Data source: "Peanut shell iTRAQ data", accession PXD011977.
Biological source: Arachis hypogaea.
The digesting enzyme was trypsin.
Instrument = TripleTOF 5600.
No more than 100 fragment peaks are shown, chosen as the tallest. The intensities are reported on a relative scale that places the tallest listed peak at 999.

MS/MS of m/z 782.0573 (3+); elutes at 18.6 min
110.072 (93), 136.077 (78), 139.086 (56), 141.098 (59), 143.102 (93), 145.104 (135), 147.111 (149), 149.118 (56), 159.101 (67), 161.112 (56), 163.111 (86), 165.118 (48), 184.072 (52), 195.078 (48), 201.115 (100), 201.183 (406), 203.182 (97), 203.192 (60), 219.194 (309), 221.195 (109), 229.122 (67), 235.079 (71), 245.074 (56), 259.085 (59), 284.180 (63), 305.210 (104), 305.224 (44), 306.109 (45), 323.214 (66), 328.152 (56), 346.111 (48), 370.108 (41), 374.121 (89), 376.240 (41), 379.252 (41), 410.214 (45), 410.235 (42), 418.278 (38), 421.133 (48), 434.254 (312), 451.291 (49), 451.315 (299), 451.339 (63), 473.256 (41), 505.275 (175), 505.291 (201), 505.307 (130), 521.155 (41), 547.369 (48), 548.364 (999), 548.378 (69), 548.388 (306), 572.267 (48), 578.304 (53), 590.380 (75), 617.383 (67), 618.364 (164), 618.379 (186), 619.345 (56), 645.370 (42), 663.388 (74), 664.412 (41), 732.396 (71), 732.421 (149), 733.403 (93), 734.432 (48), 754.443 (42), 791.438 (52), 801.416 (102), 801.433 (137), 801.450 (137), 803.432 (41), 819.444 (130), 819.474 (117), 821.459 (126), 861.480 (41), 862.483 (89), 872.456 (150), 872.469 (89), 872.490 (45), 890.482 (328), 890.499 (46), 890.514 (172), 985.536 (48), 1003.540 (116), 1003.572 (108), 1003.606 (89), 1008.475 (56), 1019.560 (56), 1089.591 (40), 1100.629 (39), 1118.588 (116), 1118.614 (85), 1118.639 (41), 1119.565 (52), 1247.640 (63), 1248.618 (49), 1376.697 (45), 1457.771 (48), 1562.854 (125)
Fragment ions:
451.315 → y(1)
548.364 → y(2)
663.388 → y(3)
734.432 → y(4)
821.459 → y(5)
434.254 → b(1)
505.291 → b(2)
618.379 → b(3)
732.421 → b(4)
819.444 → b(5)
890.482 → b(6)
1003.572 → b(7)
1118.588 → b(8)
1247.640 → b(9)
1376.697 → b(10)
801.433 → b(5)-18
872.469 → b(6)-18
590.380 → a(3)
306.109 → int(M(+15.99)SA)
374.121 → int(DEE)
521.155 → int(DEEM(+15.99))
305.210 → intact tag
Possible sequences:
#1 (+304.21)-EALNSALDEEM(+15.99)SADPK(+304.21) [99%]
Chemical formula: C84[13C]14H162N24[15N]2O37S | Monoisotopic mass: 2343.1725 Da | Mass error: -9.6 ppm | Backbone bonds with an ion: 15 of 15 | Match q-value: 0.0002 | Measured neutral mass: 2343.150 Da | Order taken from the database: none